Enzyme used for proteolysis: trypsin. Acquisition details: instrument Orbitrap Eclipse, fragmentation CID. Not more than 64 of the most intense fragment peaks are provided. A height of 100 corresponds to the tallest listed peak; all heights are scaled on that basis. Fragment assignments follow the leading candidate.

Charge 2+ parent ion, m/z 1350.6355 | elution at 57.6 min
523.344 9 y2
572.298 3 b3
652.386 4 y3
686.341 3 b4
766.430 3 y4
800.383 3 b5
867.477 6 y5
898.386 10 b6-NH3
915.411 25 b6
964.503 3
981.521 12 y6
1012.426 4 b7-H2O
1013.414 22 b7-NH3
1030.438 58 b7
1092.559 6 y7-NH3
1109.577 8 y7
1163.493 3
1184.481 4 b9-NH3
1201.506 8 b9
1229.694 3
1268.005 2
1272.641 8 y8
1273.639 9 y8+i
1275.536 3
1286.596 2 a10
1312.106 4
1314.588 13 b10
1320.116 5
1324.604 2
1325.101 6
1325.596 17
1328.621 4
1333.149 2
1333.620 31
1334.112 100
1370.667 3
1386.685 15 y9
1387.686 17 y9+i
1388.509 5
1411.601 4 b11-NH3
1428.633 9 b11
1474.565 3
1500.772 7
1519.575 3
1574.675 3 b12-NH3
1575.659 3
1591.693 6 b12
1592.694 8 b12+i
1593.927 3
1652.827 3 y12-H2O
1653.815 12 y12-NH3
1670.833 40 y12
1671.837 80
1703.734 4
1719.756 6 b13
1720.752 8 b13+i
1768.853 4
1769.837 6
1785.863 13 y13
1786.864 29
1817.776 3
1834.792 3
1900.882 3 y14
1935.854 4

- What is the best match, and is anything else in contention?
  [TMT6plex]-NNNNNDDGNINYQNTNEFK[TMT6plex]
Assignment confidence: 99%

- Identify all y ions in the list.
  y2, y3, y4, y5, y6, y7, y8, y9, y12, y13 and y14.

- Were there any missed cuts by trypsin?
  No site was missed.

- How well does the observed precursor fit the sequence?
  The computed m/z is 1350.6361; the error is therefore -0.5 ppm.